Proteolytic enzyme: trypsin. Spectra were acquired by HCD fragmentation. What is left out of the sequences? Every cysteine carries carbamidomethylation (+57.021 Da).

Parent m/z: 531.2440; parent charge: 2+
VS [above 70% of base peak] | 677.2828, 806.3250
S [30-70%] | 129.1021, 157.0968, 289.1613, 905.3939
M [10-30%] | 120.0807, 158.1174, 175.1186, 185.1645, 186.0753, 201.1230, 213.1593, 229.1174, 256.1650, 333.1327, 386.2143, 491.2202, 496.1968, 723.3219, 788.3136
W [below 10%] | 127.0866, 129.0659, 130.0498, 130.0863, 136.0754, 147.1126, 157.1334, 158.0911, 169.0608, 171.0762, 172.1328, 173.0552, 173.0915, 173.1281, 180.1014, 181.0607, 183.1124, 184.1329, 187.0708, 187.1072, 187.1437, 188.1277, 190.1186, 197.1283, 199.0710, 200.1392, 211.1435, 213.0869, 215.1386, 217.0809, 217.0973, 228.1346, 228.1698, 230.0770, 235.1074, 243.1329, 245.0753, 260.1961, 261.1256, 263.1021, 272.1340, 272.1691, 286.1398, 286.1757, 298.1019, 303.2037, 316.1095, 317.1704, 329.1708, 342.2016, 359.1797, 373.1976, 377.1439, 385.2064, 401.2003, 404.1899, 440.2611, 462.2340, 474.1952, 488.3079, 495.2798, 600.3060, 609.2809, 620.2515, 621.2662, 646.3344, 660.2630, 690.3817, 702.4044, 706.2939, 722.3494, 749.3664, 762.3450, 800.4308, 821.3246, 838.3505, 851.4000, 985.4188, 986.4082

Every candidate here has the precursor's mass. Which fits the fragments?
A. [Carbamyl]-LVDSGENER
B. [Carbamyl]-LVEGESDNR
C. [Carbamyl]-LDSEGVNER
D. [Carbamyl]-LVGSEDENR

The answer is B. b and y ion matches: 5 for A, 10 for B, 3 for C and 6 for D.

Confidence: firm
Ion assignments:
- 129.1021: a1+
- 157.0968: b1+
- 158.0911: y1-NH3+
- 169.0608: EG-H2O internal
- 175.1186: y1+
- 187.0708: EG internal
- 199.0710: ES-H2O internal
- 201.1230: VE-CO internal
- 217.0809: ES internal
- 228.1698: a2+
- 229.1174: VE internal
- 230.0770: DN internal
- 256.1650: b2+
- 272.1340: y2-NH3+
- 286.1398: VEG internal
- 289.1613: y2+
- 385.2064: b3+
- 404.1899: y3+
- 474.1952: y4-NH3+
- 491.2202: y4+
- 660.2630: y6-NH3+
- 677.2828: y6+
- 788.3136: y7-H2O+
- 806.3250: y7+
- 905.3939: y8+